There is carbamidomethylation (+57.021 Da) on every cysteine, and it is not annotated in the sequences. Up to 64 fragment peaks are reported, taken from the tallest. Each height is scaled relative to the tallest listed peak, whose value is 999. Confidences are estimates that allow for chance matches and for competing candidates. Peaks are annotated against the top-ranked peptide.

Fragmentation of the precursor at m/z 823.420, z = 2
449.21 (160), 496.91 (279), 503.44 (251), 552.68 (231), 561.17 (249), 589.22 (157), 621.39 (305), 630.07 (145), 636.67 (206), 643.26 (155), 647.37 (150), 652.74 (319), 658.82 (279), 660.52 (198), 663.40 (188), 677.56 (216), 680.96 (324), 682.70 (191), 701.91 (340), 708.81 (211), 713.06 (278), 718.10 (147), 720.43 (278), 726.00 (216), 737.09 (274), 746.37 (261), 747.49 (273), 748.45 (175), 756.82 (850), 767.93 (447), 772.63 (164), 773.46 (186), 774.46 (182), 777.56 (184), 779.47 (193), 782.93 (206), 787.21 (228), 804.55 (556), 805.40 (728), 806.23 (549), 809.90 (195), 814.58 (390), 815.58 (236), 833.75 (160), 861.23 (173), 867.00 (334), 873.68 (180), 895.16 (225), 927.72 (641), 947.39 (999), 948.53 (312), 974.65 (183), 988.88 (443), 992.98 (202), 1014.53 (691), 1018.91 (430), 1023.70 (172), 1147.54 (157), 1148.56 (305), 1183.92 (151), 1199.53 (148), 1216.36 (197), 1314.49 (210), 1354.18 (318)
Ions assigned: no assignments
Putative peptide: no confident match
Measured neutral mass: 1644.825 Da

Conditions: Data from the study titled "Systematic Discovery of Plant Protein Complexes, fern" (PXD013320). Sample from Ceratopteris richardii. Native protein complexes of fern (Ceratopteris richardii) frond extract were separated by size exclusion chromatography to profile co-fractionating proteins. Runs are consecutive fractions of a single separation, with no treatment comparison. Sample details: run type: fraction series; material: frond extract; extract: native extract, size exclusion chromatography. Proteins were proteolysed with trypsin. These spectra were measured on Orbitrap Fusion. Expect fragment mass errors of up to 0.5 m/z.